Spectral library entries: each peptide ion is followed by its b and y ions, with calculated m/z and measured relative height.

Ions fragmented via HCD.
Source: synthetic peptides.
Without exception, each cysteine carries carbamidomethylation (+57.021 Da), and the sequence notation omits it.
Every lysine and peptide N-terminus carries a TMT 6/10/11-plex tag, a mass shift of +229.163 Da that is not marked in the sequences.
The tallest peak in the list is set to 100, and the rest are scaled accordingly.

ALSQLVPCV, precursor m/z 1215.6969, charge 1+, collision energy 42
1) m/z: 278.117; y: 10.0; ann: y2
2) m/z: 301.207; y: 70.0; ann: b1
3) m/z: 375.170; y: 6.0; ann: y3
4) m/z: 414.291; y: 50.0; ann: b2
5) m/z: 501.323; y: 72.0; ann: b3
6) m/z: 629.382; y: 100.0; ann: b4
7) m/z: 742.466; y: 18.0; ann: b5
8) m/z: 841.534; y: 1.0; ann: b6

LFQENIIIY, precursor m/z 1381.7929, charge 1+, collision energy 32
1) m/z: 343.254; y: 15.0; ann: b1
2) m/z: 490.323; y: 18.0; ann: b2
3) m/z: 618.381; y: 21.0; ann: b3
4) m/z: 747.424; y: 33.0; ann: b4
5) m/z: 861.467; y: 100.0; ann: b5
6) m/z: 974.551; y: 93.0; ann: b6
7) m/z: 1087.635; y: 75.0; ann: b7
8) m/z: 1200.719; y: 27.0; ann: b8

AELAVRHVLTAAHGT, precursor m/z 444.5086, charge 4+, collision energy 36
1) m/z: 120.066; y: 4.0; ann: y1
2) m/z: 177.087; y: 3.0; ann: y2
3) m/z: 279.138; y: 1.0; ann: y6²⁺
4) m/z: 301.207; y: 9.0; ann: b1
5) m/z: 314.146; y: 24.0; ann: y3
6) m/z: 336.205; y: 7.0; ann: b7³⁺
7) m/z: 369.228; y: 1.0; ann: b8³⁺
8) m/z: 385.183; y: 7.0; ann: y4
9) m/z: 406.922; y: 1.0; ann: b9³⁺
10) m/z: 430.250; y: 29.0; ann: b2
11) m/z: 435.274; y: 76.0; ann: b6²⁺
12) m/z: 440.605; y: 2.0; ann: b10³⁺
13) m/z: 456.220; y: 10.0; ann: y5
14) m/z: 464.284; y: 3.0; ann: b11³⁺
15) m/z: 503.803; y: 100.0; ann: b7²⁺
16) m/z: 543.334; y: 12.0; ann: b3
17) m/z: 553.338; y: 41.0; ann: b8²⁺
18) m/z: 557.268; y: 17.0; ann: y6
19) m/z: 609.880; y: 5.0; ann: b9²⁺
20) m/z: 614.371; y: 10.0; ann: b4
21) m/z: 616.847; y: 2.0; ann: y12²⁺
22) m/z: 660.404; y: 4.0; ann: b10²⁺
23) m/z: 670.352; y: 3.0; ann: y7
24) m/z: 695.922; y: 9.0; ann: b11²⁺
25) m/z: 713.440; y: 7.0; ann: b5
26) m/z: 731.441; y: 5.0; ann: b12²⁺
27) m/z: 869.541; y: 5.0; ann: b6
28) m/z: 1006.600; y: 1.0; ann: b7

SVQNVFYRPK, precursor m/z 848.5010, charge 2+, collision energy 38
1) m/z: 317.202; y: 28.0; ann: b1
2) m/z: 376.276; y: 33.0; ann: y1
3) m/z: 416.271; y: 12.0; ann: b2
4) m/z: 473.328; y: 100.0; ann: y2
5) m/z: 544.329; y: 11.0; ann: b3
6) m/z: 612.340; y: 5.0; ann: b8²⁺
7) m/z: 658.372; y: 21.0; ann: b4
8) m/z: 757.441; y: 12.0; ann: b5
9) m/z: 792.493; y: 5.0; ann: y4
10) m/z: 904.509; y: 8.0; ann: b6
11) m/z: 939.561; y: 9.0; ann: y5
12) m/z: 1038.630; y: 6.0; ann: y6
13) m/z: 1067.572; y: 4.0; ann: b7
14) m/z: 1152.673; y: 8.0; ann: y7
15) m/z: 1280.731; y: 9.0; ann: y8

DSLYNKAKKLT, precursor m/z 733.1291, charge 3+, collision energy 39
1) m/z: 120.066; y: 2.0; ann: y1
2) m/z: 345.197; y: 100.0; ann: b1
3) m/z: 432.229; y: 52.0; ann: b2
4) m/z: 509.855; y: 3.0; ann: y5²⁺
5) m/z: 545.313; y: 36.0; ann: b3
6) m/z: 625.861; y: 4.0; ann: b7²⁺
7) m/z: 688.484; y: 4.0; ann: y6²⁺
8) m/z: 708.377; y: 16.0; ann: b4
9) m/z: 745.505; y: 6.0; ann: y7²⁺
10) m/z: 804.490; y: 8.0; ann: b8²⁺
11) m/z: 822.419; y: 11.0; ann: b5
12) m/z: 827.037; y: 6.0; ann: y8²⁺
13) m/z: 883.579; y: 4.0; ann: y9²⁺
14) m/z: 927.095; y: 8.0; ann: y10²⁺
15) m/z: 947.665; y: 12.0; ann: y4
16) m/z: 1018.703; y: 7.0; ann: y5
17) m/z: 1179.677; y: 7.0; ann: b6
18) m/z: 1250.714; y: 4.0; ann: b7

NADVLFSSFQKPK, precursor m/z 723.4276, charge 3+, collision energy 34
1) m/z: 344.213; y: 17.0; ann: b1
2) m/z: 376.276; y: 11.0; ann: y1
3) m/z: 415.250; y: 11.0; ann: b2
4) m/z: 415.797; y: 14.0; ann: y3²⁺
5) m/z: 473.328; y: 100.0; ann: y2
6) m/z: 479.826; y: 13.0; ann: y4²⁺
7) m/z: 530.277; y: 51.0; ann: b3
8) m/z: 553.360; y: 14.0; ann: y5²⁺
9) m/z: 596.876; y: 12.0; ann: y6²⁺
10) m/z: 629.346; y: 26.0; ann: b4
11) m/z: 640.392; y: 14.0; ann: y7²⁺
12) m/z: 713.927; y: 20.0; ann: y8²⁺
13) m/z: 742.430; y: 32.0; ann: b5
14) m/z: 770.469; y: 12.0; ann: y9²⁺
15) m/z: 820.003; y: 21.0; ann: y10²⁺
16) m/z: 830.586; y: 9.0; ann: y3
17) m/z: 848.477; y: 38.0; ann: b11²⁺
18) m/z: 877.516; y: 5.0; ann: y11²⁺
19) m/z: 889.498; y: 8.0; ann: b6
20) m/z: 913.035; y: 5.0; ann: y12²⁺
21) m/z: 976.530; y: 4.0; ann: b7
22) m/z: 1063.562; y: 3.0; ann: b8
23) m/z: 1105.713; y: 2.0; ann: y5
24) m/z: 1192.745; y: 3.0; ann: y6
25) m/z: 1279.777; y: 3.0; ann: y7
26) m/z: 1338.689; y: 1.0; ann: b10

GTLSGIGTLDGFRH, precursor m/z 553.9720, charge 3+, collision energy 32
1) m/z: 156.077; y: 100.0; ann: y1
2) m/z: 258.638; y: 2.1; ann: y4²⁺
3) m/z: 316.151; y: 2.1; ann: y5²⁺
4) m/z: 372.693; y: 3.2; ann: y6²⁺
5) m/z: 423.217; y: 1.1; ann: y7²⁺
6) m/z: 451.728; y: 4.3; ann: y8²⁺
7) m/z: 501.323; y: 6.5; ann: b3
8) m/z: 516.268; y: 12.9; ann: y4
9) m/z: 588.355; y: 4.3; ann: b4
10) m/z: 631.295; y: 18.3; ann: y5
11) m/z: 645.377; y: 25.8; ann: b5
12) m/z: 744.379; y: 6.5; ann: y6
13) m/z: 752.920; y: 6.5; ann: b13²⁺
14) m/z: 758.461; y: 6.5; ann: b6
15) m/z: 815.482; y: 6.5; ann: b7
16) m/z: 845.426; y: 3.2; ann: y7
17) m/z: 902.448; y: 6.5; ann: y8
18) m/z: 916.530; y: 5.4; ann: b8

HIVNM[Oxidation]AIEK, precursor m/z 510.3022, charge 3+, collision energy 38
1) m/z: 184.118; y: 1.0; ann: b1²⁺
2) m/z: 240.660; y: 4.0; ann: b2²⁺
3) m/z: 290.194; y: 9.0; ann: b3²⁺
4) m/z: 347.216; y: 86.0; ann: b4²⁺
5) m/z: 367.229; y: 54.0; ann: b1
6) m/z: 376.276; y: 49.0; ann: y1
7) m/z: 420.734; y: 54.0; ann: b5²⁺
8) m/z: 456.252; y: 6.0; ann: b6²⁺
9) m/z: 480.313; y: 41.0; ann: b2
10) m/z: 505.318; y: 100.0; ann: y2
11) m/z: 579.382; y: 23.0; ann: b3
12) m/z: 618.402; y: 41.0; ann: y3
13) m/z: 689.440; y: 18.0; ann: y4
14) m/z: 693.424; y: 21.0; ann: b4
15) m/z: 840.460; y: 3.0; ann: b5
16) m/z: 911.497; y: 2.0; ann: b6

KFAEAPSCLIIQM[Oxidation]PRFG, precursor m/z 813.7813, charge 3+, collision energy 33
1) m/z: 294.218; y: 5.6; ann: b1²⁺
2) m/z: 367.752; y: 7.4; ann: b2²⁺
3) m/z: 403.270; y: 13.0; ann: b3²⁺
4) m/z: 467.792; y: 100.0; ann: b4²⁺
5) m/z: 476.262; y: 25.9; ann: y4
6) m/z: 503.310; y: 81.5; ann: b5²⁺
7) m/z: 551.837; y: 14.8; ann: b6²⁺
8) m/z: 587.428; y: 9.3; ann: b1
9) m/z: 595.353; y: 25.9; ann: b7²⁺
10) m/z: 623.297; y: 11.1; ann: y5
11) m/z: 675.368; y: 68.5; ann: b8²⁺
12) m/z: 731.910; y: 66.7; ann: b9²⁺
13) m/z: 734.497; y: 3.7; ann: b2
14) m/z: 751.356; y: 18.5; ann: y6
15) m/z: 788.452; y: 59.3; ann: b10²⁺
16) m/z: 805.534; y: 3.7; ann: b3
17) m/z: 844.994; y: 14.8; ann: b11²⁺
18) m/z: 864.440; y: 31.5; ann: y7
19) m/z: 909.023; y: 5.6; ann: b12²⁺
20) m/z: 934.576; y: 22.2; ann: b4
21) m/z: 977.524; y: 18.5; ann: y8
22) m/z: 1005.613; y: 29.6; ann: b5
23) m/z: 1090.608; y: 9.3; ann: y9
24) m/z: 1109.118; y: 3.7; ann: b15²⁺
25) m/z: 1337.670; y: 5.6; ann: y11
26) m/z: 1434.723; y: 7.4; ann: y12